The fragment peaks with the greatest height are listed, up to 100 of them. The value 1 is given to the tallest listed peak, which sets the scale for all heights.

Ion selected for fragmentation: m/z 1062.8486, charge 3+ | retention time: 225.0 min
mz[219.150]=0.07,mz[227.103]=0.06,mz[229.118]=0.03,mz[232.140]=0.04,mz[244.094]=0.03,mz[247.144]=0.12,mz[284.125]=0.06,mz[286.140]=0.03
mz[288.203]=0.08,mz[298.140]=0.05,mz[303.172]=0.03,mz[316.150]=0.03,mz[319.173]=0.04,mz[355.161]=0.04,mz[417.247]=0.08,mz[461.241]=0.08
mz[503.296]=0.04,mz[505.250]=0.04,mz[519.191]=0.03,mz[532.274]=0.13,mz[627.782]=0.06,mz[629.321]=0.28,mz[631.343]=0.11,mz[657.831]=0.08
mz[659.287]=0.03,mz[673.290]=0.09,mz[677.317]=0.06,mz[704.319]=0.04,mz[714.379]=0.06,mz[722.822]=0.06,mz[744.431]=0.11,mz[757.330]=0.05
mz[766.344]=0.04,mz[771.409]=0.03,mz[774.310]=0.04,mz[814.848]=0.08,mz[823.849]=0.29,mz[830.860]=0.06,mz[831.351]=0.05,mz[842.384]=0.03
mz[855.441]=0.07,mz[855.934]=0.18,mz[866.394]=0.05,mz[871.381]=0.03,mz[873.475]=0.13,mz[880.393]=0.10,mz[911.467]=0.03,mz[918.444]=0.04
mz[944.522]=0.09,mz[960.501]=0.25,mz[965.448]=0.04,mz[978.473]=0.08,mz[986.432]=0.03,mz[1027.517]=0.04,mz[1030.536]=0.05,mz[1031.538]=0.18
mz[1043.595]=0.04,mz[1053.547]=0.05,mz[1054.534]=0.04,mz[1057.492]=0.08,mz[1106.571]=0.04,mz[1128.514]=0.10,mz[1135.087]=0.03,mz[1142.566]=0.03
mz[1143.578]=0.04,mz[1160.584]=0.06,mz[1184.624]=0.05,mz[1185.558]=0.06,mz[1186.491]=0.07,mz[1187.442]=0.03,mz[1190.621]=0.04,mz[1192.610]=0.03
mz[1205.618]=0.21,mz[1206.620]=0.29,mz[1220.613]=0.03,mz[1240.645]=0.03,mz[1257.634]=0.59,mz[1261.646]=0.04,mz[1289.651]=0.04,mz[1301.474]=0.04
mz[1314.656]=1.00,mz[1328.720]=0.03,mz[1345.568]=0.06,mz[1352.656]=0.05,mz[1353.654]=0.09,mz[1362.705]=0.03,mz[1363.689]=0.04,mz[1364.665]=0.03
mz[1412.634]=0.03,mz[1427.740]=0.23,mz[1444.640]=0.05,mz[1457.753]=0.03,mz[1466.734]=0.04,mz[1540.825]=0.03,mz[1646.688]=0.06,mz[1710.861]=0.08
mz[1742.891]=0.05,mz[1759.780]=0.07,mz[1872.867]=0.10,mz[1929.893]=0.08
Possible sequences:
1) VFVDPM[Oxidation]HGSAAGC[Carbamidomethyl]VSDLLGPEASELVDEIR	90%
Modified residues: oxidation on M6 and carbamidomethylation on C13
Chemical formula: C136H216N36O48S2
Calculated mass: 3185.5009 Da
Error: +7.2 ppm
Matched intensity: 65%
Bond coverage: 21 of 29
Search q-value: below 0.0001
Measured neutral mass: 3185.524 Da
Fragment annotation: 288.203 y2; 417.247 y3; 532.274 y4; 631.343 y5; 744.431 y6; 873.475 y7; 960.501 y8; 1031.538 y9; 1160.584 y10; 1257.634 y11; 629.321 y11^2+; 1314.656 y12; 657.831 y12^2+; 1427.740 y13; 714.379 y13^2+; 1540.825 y14; 1742.891 y16; 247.144 b2; 461.241 b4; 842.384 b7; 986.432 b9; 1128.514 b11; 1345.568 b13; 673.290 b13^2+; 1444.640 b14; 722.822 b14^2+; 766.344 b15^2+; 1646.688 b16; 823.849 b16^2+; 1759.780 b17; 880.393 b17^2+; 1872.867 b18; 1929.893 b19; 965.448 b19^2+; 1142.566 y10-H2O; 1412.634 y27-NH3^2+; 757.330 b15-H2O^2+; 814.848 b16-H2O^2+; 871.381 b17-H2O^2+; 219.150 a2; 227.103 internal-PE; 229.118 internal-DL; 284.125 internal-GPE; 298.140 internal-PEA; 316.150 internal-SDL; 355.161 internal-GPEA; 1143.578 y10-H2O M+1

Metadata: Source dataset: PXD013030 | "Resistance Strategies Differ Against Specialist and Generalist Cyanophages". The protease used was trypsin. For these measurements the instrument was Q Exactive and fragmentation was done by HCD.